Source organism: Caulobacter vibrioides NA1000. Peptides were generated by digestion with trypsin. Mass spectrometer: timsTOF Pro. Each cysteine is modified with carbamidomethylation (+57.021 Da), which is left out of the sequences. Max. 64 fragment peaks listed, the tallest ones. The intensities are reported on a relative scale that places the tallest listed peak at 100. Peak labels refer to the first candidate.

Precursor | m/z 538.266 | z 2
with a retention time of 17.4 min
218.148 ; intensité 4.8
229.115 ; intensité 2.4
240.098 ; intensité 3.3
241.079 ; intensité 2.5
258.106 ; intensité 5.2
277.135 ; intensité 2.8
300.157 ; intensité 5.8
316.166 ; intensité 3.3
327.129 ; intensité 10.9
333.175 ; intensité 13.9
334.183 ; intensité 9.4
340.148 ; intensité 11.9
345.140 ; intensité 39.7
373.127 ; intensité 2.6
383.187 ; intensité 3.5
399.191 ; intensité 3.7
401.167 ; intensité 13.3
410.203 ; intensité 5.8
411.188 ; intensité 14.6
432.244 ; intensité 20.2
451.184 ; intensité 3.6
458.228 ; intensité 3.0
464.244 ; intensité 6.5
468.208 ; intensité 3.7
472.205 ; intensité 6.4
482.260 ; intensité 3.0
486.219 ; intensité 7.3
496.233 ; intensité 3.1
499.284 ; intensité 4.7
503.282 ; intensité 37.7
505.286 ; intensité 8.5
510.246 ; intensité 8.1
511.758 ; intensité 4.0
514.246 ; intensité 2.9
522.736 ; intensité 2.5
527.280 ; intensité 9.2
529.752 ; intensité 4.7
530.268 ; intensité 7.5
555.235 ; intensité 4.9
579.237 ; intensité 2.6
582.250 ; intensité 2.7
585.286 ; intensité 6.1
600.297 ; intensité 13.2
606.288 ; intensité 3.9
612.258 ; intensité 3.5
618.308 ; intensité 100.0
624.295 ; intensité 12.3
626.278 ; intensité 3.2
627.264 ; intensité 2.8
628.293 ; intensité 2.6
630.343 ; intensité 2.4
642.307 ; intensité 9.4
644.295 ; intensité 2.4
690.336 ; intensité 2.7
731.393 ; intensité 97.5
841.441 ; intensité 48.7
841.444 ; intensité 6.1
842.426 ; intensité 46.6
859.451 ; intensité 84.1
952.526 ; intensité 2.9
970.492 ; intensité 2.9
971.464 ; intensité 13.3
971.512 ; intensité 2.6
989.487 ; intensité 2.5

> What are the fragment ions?
- 218.148: y2
- 333.175: y3
- 432.244: y4
- 503.282: y5
- 618.308: y6
- 731.393: y7
- 859.451: y8
- 345.140: b3
- 458.228: b4
- 600.297: y6-H2O
- 841.441: y8-H2O
- 842.426: y8-NH3
- 971.464: y9-NH3
- 327.129: b3-H2O
- 555.235: b5-H2O
- 626.278: b6-H2O
- 627.264: b6-NH3
- 529.752: prec-NH3++
- 240.098: EQ-H2O internal
- 258.106: EQ internal
- 300.157: LDA internal
- 401.167: DAVD internal
- 486.219: EQLD internal

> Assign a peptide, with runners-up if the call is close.
SEQLDAVDAK - 0.99

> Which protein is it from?
Lrp-family transcriptional regulator (CCNA_03281, A0A0H3CCW8), residues 2 to 11.

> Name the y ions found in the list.
y2, y3, y4, y5, y6, y7 and y8.

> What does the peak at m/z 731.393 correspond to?
The ion y7 accounts for m/z 731.393: the last 7 residues (LDAVDAK), charge 1+.